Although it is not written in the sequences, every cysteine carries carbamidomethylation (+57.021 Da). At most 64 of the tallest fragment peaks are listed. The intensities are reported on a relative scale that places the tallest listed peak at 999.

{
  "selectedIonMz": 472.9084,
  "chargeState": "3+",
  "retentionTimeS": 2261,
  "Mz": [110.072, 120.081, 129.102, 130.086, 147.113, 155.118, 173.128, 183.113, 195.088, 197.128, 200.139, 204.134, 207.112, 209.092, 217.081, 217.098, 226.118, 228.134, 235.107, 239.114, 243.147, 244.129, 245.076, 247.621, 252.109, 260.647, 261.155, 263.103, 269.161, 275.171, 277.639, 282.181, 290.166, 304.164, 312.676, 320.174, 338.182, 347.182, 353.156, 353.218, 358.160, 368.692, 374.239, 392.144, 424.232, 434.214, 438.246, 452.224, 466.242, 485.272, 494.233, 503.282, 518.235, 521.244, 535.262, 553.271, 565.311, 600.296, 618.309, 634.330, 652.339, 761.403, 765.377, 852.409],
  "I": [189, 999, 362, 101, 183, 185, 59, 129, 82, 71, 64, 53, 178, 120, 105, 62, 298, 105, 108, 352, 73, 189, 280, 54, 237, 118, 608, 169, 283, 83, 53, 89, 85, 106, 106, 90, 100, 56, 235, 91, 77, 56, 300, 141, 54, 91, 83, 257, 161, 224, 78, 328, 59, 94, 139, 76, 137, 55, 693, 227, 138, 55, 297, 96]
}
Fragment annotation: 110.072 is Imm-H | 120.081 is Imm-F | 129.102 is y_1-H2O | 130.086 is y_1-NH3 | 147.113 is y_1 | 173.128 is a_2 | 183.113 is b_2-H2O | 200.139 is int(NL-CO) | 207.112 is int(SF-CO) | 217.081 is int(DE-CO) | 217.098 is int(SF-H2O) | 228.134 is int(NL) | 235.107 is int(SF) | 239.114 is int(TH) | 243.147 is y_2-H2O | 244.129 is y_2-NH3 | 245.076 is int(DE) | 252.109 is int(HN) | 261.155 is y_2 | 263.103 is int(FD) | 320.174 is b_3-H2O | 338.182 is b_3 | 353.156 is int(THN) | 358.160 is int(DEI) | 374.239 is y_3 | 392.144 is int(FDE) | 424.232 is a_4 | 434.214 is b_4-H2O | 452.224 is b_4 | 466.242 is int(THNL) | 485.272 is y_4-H2O | 503.282 is y_4 | 565.311 is b_5 | 600.296 is y_5-H2O | 618.309 is y_5 | 634.330 is b_6-H2O | 652.339 is b_6 | 765.377 is y_6 | 852.409 is y_7
Shortlist: {"VTHNLSFDEINK": "99%"}
Modifications: none; Formula: C62H97N17O21; Theoretical neutral mass: 1415.7045 Da; Precursor mass error: -0.8 ppm; Intensity explained: 76%; Species: Homo sapiens; Measured neutral mass: 1415.703 Da; Order taken from the database: V1-H3

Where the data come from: Sample: Homo sapiens. The experiment used HCD for fragmentation.